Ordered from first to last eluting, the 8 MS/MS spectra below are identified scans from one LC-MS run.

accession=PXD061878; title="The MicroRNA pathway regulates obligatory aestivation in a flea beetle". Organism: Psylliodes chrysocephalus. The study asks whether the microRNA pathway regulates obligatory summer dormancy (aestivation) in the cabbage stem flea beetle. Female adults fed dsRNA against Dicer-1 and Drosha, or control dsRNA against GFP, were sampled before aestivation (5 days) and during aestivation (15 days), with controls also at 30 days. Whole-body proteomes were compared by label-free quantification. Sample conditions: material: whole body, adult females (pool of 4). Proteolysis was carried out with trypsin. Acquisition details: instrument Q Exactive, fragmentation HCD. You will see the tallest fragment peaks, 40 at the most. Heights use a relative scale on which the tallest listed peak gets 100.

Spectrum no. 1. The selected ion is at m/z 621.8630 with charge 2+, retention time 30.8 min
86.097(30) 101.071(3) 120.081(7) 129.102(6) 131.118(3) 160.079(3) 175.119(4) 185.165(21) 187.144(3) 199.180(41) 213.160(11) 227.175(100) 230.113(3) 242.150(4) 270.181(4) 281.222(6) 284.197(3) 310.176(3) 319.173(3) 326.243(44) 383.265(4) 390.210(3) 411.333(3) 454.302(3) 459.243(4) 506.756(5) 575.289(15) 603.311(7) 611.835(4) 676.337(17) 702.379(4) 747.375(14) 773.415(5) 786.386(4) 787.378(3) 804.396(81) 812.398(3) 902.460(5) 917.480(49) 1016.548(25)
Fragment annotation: 86.10 [immonium L/I], 101.07 [immonium Q], 175.12 [y1], 185.17 [LV-CO internal], 199.18 [a2], 213.16 [LV internal], 227.18 [b2], 230.11 [GAT internal], 242.15 [IGA internal], 270.18 [VIG internal], 319.17 [y3], 326.24 [b3], 383.27 [LVIG internal], 390.21 [y4], 459.24 [y10++], 575.29 [y6], 676.34 [y7], 747.38 [y8], 786.39 [y9-H2O], 804.40 [y9], 917.48 [y10], 1016.55 [y11]
Peptide call: ILVIGATGQAGSR 99%
Monoisotopic mass: 1241.7092 Da | Cleavages seen: 9 of 12 | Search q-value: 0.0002 | Observed mass: 1241.711 Da

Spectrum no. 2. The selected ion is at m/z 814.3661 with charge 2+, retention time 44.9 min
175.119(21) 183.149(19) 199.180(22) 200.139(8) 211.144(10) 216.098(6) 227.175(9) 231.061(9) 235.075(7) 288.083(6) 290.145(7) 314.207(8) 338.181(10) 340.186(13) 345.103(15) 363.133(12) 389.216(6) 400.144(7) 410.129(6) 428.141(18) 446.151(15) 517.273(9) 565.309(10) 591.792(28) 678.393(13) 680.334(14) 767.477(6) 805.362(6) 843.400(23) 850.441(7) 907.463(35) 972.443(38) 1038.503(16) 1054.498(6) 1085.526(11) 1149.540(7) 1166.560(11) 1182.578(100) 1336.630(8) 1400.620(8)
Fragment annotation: 175.12 [y1], 183.15 [PI-CO internal], 211.14 [PI internal], 216.10 [GGT internal], 231.06 [b2], 288.08 [b3], 290.15 [y2], 340.19 [PIE internal], 345.10 [b4], 389.22 [y3], 428.14 [b5-H2O], 446.15 [b5], 517.27 [y4], 591.79 [y9++], 680.33 [y5], 805.36 [p-H2O++], 843.40 [y6], 972.44 [y7], 1085.53 [y8], 1182.58 [y9]
Peptide call: DDGGTPIEYYQVDR 99%
Monoisotopic mass: 1626.7162 Da | Cleavages seen: 12 of 13 | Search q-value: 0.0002 | Observed mass: 1626.718 Da

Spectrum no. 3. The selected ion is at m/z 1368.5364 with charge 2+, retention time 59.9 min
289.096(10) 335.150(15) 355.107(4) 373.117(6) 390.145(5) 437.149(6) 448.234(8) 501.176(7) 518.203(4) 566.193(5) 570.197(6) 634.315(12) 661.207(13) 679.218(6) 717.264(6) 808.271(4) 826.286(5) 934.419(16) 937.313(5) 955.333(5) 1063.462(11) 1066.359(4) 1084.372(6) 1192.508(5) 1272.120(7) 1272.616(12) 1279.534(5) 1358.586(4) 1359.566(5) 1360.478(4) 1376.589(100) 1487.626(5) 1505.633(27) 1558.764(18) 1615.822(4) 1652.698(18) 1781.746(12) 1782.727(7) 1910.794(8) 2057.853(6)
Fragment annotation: 289.10 [C(cam)Q internal], 335.15 [y2], 373.12 [b3-H2O], 390.15 [TC(cam)Q internal], 437.15 [C(cam)FE internal], 448.23 [y3], 501.18 [b4-H2O], 566.19 [C(cam)FEE internal], 634.32 [y4], 661.21 [b5-H2O], 679.22 [b5], 808.27 [b6-H2O], 826.29 [b6], 934.42 [y7], 937.31 [b7-H2O], 955.33 [b7], 1063.46 [y8], 1066.36 [b8-H2O], 1084.37 [b8], 1192.51 [y9], 1279.53 [y10], 1358.59 [y11-H2O], 1359.57 [y11-NH3], 1360.48 [b10], 1376.59 [y11], 1487.63 [y12-H2O], 1505.63 [y12], 1652.70 [y13], 1781.75 [y14], 1910.79 [y15], 2057.85 [y16]
Peptide call: ETC(cam)QC(cam)FEEFEPSEEGNEWIC(cam)R 99%
Monoisotopic mass: 2735.0574 Da | Cleavages seen: 13 of 20 | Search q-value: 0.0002 | Observed mass: 2735.058 Da

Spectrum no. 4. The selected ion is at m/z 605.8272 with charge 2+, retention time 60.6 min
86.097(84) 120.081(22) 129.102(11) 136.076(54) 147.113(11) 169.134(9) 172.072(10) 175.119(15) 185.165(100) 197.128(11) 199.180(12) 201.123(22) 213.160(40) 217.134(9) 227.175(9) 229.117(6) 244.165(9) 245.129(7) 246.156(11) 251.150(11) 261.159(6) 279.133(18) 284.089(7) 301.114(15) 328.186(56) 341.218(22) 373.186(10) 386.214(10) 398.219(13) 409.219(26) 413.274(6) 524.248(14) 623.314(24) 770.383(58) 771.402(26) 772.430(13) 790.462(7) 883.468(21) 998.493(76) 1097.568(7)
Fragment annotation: 86.10 [immonium L/I], 120.08 [immonium F], 136.08 [immonium Y], 175.12 [y1], 185.17 [a2], 201.12 [DI-CO internal], 213.16 [b2], 229.12 [DI internal], 246.16 [y2], 261.16 [IF internal], 328.19 [b3], 409.22 [y3], 524.25 [y4], 623.31 [y5], 770.38 [y6], 883.47 [y7], 998.49 [y8], 1097.57 [y9]
Peptide call: LVDIFVDYAR 99%
Monoisotopic mass: 1209.6394 Da | Cleavages seen: 9 of 9 | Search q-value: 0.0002 | Observed mass: 1209.640 Da

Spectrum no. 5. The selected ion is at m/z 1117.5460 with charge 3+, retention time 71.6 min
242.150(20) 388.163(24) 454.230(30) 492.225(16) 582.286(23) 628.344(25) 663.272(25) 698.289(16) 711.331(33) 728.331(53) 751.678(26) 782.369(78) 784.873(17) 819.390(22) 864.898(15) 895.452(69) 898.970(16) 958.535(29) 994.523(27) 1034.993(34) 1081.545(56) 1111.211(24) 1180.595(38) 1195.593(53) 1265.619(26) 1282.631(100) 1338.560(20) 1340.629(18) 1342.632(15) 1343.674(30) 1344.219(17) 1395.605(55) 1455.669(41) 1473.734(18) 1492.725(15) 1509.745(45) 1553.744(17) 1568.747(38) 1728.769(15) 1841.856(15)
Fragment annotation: 242.15 [b2], 388.16 [C(cam)LN internal], 454.23 [y4], 582.29 [y5], 711.33 [y6], 728.33 [b12++], 782.37 [y7], 784.87 [b13++], 864.90 [b14++], 895.45 [y8], 994.52 [y9], 1034.99 [b17++], 1180.60 [b10], 1195.59 [y11], 1282.63 [y12], 1340.63 [b11], 1455.67 [b12], 1492.73 [b26++], 1509.75 [y14], 1568.75 [b13], 1728.77 [b14], 1841.86 [b15]
Peptide call: IQISHPEFEVC(cam)DLC(cam)LNLSNSVIAEQSGYK 90%
Monoisotopic mass: 3349.5959 Da | Cleavages seen: 16 of 28 | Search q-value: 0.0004 | Observed mass: 3349.616 Da

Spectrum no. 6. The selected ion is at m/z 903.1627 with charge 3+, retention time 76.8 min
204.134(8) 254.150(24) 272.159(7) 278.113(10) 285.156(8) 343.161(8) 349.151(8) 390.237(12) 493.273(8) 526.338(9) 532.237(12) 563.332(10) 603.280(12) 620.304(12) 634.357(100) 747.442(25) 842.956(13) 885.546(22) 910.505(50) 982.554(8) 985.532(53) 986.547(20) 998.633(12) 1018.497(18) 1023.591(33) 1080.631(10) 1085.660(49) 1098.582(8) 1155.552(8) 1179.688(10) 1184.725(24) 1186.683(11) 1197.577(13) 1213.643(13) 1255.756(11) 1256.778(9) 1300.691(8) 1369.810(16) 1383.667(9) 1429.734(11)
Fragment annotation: 204.13 [y2], 278.11 [NY internal], 285.16 [NGI internal], 343.16 [VEN internal], 390.24 [y4], 526.34 [b5], 634.36 [y6], 747.44 [y7], 842.96 [b15++], 910.51 [y8], 1023.59 [y9], 1080.63 [b10], 1179.69 [b11], 1300.69 [y11], 1429.73 [y12]
Peptide call: IKNGILNQAQVVENYLYIPFSVGK 90%
Monoisotopic mass: 2706.4745 Da | Cleavages seen: 11 of 23 | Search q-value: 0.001 | Observed mass: 2706.466 Da
Probable second peptide in the scan: ASLYNAVSLADVQLLVK, 2+, precursor 902.52. Ions: 272.16 [b3], 620.30 [b6], 885.55 [y8], 998.63 [y9], 1085.66 [y10], 1184.73 [y11], 1255.76 [y12], 1369.81 [y13]

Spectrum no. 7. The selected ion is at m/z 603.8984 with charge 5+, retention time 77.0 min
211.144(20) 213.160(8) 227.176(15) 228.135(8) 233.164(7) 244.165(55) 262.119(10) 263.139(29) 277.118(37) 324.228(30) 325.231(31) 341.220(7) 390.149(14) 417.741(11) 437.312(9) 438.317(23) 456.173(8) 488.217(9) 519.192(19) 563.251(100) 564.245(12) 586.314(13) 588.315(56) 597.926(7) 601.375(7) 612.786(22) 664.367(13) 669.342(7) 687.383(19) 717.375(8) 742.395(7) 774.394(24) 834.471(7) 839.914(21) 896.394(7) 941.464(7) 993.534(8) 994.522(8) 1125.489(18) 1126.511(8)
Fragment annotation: 488.22 [MNLE internal], 563.25 [b10++], 612.79 [b11++], 669.34 [y16+++], 717.38 [y11++], 742.40 [y12-CH4SO++], 774.39 [y12++], 839.91 [y13++], 941.46 [y7], 1125.49 [b10]
Peptide call: SGHLHESVYDVLMNLEHLYM(ox)IEELK 90%
Monoisotopic mass: 3014.4518 Da | Cleavages seen: 7 of 24 | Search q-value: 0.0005 | Observed mass: 3014.456 Da

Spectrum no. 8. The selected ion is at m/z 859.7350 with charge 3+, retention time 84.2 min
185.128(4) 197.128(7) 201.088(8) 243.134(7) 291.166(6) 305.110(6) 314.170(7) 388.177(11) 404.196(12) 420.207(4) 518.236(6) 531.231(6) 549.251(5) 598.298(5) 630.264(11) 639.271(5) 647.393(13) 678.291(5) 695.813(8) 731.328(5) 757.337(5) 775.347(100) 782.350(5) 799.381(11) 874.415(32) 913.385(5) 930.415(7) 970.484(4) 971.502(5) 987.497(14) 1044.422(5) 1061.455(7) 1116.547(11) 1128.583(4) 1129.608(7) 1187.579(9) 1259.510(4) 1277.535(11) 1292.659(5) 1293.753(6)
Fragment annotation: 185.13 [LA internal], 197.13 [VP internal], 201.09 [AE internal], 243.13 [EL internal], 291.17 [y3], 314.17 [ELA internal], 388.18 [y7++], 420.21 [y4], 549.25 [y5], 598.30 [PLC(cam)NI internal], 678.29 [y6], 757.34 [y7-H2O], 775.35 [y7], 782.35 [b7-NH3], 799.38 [b7], 874.42 [y8], 913.39 [b8-NH3], 930.42 [b8], 987.50 [y9], 1044.42 [b9-NH3], 1061.46 [b9], 1116.55 [y10], 1187.58 [y11], 1259.51 [b11-H2O], 1277.54 [b11]
Peptide call: NSPLC(cam)NIMMSELAELVPEEEGSK 99%
Monoisotopic mass: 2576.1808 Da | Cleavages seen: 13 of 22 | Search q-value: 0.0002 | Observed mass: 2576.183 Da